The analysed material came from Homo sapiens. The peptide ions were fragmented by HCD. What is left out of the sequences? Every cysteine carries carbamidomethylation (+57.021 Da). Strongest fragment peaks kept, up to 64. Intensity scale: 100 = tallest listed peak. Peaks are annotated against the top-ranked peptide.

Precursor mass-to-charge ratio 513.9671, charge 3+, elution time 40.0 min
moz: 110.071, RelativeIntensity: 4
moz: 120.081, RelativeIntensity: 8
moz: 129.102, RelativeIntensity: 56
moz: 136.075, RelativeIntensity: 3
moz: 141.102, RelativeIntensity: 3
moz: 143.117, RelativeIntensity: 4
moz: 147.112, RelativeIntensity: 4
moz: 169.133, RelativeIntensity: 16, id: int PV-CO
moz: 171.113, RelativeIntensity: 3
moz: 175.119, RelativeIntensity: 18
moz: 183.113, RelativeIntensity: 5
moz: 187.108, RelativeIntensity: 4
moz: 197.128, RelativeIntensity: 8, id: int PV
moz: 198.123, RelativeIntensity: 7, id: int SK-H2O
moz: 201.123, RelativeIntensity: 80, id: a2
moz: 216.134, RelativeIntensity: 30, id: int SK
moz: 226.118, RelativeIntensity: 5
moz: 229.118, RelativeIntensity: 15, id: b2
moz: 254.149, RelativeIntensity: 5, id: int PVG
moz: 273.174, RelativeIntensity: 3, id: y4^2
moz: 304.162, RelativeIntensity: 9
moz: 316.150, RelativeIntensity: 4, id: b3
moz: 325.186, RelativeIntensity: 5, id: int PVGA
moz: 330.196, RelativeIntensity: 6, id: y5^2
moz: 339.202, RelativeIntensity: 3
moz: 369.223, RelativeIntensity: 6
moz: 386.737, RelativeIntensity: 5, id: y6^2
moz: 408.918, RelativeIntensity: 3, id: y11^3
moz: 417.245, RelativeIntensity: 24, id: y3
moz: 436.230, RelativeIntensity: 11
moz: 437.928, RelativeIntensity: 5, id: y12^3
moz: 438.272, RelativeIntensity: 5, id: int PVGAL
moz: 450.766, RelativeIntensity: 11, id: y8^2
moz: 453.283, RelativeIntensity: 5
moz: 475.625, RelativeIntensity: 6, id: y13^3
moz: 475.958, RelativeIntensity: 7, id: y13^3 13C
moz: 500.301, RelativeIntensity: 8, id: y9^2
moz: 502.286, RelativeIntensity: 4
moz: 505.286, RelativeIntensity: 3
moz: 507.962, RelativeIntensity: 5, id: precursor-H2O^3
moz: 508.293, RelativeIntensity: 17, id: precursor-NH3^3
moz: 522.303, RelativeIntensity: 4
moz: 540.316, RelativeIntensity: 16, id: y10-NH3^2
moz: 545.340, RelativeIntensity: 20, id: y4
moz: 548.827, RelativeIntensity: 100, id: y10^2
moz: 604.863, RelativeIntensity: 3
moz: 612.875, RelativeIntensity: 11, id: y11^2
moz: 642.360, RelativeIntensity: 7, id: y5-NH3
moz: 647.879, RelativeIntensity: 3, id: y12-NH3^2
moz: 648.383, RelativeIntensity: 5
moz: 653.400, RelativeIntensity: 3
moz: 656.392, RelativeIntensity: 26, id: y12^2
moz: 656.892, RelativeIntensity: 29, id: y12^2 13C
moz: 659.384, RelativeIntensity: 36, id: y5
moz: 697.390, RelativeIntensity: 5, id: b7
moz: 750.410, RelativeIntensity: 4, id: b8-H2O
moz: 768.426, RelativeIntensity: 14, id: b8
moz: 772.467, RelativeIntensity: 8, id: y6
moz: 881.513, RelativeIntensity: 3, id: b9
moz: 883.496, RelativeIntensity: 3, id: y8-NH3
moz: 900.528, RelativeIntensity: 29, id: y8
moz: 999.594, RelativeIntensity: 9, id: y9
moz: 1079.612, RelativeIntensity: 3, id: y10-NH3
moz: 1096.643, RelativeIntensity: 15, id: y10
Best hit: DLSKPVGALNKERL
Est. probability: 0.99
Theoretical neutral mass: 1538.8780 Da; Precursor mass error: +0.9 ppm; Explained intensity: 78%; Bonds covered: 11 of 13; Species: Homo sapiens; Measured neutral mass: 1538.879 Da